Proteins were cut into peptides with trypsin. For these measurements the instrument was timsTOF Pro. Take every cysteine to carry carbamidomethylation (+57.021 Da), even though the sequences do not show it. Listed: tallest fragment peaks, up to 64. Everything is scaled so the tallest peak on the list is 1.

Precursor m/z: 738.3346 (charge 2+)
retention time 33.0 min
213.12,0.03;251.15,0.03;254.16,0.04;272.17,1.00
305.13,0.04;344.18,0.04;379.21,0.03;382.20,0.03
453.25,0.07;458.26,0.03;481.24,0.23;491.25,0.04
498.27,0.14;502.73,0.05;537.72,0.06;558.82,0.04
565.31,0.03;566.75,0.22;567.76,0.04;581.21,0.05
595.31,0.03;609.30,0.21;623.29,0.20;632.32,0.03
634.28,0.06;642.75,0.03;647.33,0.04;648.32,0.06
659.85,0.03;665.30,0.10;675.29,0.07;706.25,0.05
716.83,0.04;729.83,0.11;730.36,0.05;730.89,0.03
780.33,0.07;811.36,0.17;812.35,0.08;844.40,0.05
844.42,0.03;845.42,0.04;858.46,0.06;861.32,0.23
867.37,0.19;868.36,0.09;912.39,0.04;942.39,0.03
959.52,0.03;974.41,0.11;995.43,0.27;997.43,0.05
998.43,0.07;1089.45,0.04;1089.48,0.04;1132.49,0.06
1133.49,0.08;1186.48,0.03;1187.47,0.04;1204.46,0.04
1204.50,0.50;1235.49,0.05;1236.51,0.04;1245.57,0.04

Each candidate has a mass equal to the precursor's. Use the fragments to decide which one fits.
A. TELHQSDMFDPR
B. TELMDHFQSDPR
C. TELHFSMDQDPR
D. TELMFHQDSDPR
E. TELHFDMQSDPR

Choice A, TELHQSDMFDPR. The counts of b and y ions that match are 16 for A, 8 for B, 10 for C, 8 for D and 10 for E.

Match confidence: confident
Fragment annotation:
ion	m/z
y2	272.17
b10	1204.50
y8	995.43
b4	481.24
y9++	566.75
b5	609.30
y10++	623.29
y7	867.37
b7	811.36
precursor-NH3++	729.83
y5	665.30
y9 isotope	1133.49
y6	780.33
a4	453.25
y9	1132.49
b3	344.18
y2-H2O	254.16
b10-NH3	1187.47
y10	1245.57
b9	1089.48
b10-H2O	1186.48
int LHQ	379.21
b8	942.39
b11-NH3++	642.75